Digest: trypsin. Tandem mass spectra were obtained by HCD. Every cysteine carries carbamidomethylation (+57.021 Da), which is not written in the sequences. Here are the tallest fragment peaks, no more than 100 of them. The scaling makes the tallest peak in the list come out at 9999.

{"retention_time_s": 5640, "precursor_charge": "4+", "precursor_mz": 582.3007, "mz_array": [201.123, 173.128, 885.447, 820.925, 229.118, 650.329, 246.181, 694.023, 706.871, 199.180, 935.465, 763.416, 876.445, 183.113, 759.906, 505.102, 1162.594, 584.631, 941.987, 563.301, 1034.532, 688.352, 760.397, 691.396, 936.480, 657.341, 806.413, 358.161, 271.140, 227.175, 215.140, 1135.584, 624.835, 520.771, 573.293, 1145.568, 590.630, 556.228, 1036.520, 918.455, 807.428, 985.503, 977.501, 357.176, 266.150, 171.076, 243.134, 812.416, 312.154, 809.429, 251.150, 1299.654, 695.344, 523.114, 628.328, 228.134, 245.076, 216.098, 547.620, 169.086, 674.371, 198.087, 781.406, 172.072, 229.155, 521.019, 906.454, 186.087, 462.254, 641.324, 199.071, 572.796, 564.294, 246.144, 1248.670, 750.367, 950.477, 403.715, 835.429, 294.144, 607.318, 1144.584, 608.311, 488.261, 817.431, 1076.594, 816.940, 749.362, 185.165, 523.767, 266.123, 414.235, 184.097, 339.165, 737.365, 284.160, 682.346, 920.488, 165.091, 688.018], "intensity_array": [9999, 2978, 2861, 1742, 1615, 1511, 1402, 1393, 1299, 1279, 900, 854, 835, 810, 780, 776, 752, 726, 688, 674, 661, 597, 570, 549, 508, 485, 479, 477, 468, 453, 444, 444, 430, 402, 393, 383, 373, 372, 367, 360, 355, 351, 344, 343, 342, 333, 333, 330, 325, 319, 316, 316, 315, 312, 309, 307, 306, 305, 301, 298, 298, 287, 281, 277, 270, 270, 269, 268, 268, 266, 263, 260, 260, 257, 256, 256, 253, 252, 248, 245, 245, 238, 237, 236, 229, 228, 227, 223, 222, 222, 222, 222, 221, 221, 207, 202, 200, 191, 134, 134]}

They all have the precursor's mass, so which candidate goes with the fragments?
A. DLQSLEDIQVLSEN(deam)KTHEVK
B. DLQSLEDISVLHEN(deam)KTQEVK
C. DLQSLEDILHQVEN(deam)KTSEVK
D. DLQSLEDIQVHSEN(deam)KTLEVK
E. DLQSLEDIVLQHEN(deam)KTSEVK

C, i.e. DLQSLEDILHQVEN(deam)KTSEVK.

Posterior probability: 0.99
Peak identities:
m/z 246.181: y2+
m/z 462.254: y4+
m/z 563.301: y5+
m/z 691.396: y6+
m/z 403.715: y7++
m/z 935.465: y8+
m/z 1034.532: y9+
m/z 1162.594: y10+
m/z 1299.654: y11+
m/z 650.329: y11++
m/z 706.871: y12++
m/z 763.416: y13++
m/z 820.925: y14++
m/z 547.620: y14+++
m/z 885.447: y15++
m/z 590.630: y15+++
m/z 941.987: y16++
m/z 628.328: y16+++
m/z 985.503: y17++
m/z 657.341: y17+++
m/z 229.118: b2+
m/z 357.176: b3+
m/z 229.155: y2-NH3+
m/z 674.371: y6-NH3+
m/z 1144.584: y10-H2O+
m/z 1145.568: y10-NH3+
m/z 572.796: y10-H2O++
m/z 641.324: y11-H2O++
m/z 812.416: y14-NH3++
m/z 876.445: y15-H2O++
m/z 339.165: b3-H2O+
m/z 201.123: a2+
m/z 198.087: int. QS-H2O
m/z 199.180: int. IL-CO
m/z 215.140: int. LE-CO
m/z 216.098: int. QS
m/z 227.175: int. IL
m/z 228.134: int. QV
m/z 243.134: int. LE
m/z 245.076: int. ED
m/z 251.150: int. LH
m/z 266.123: int. HQ
m/z 358.161: int. LED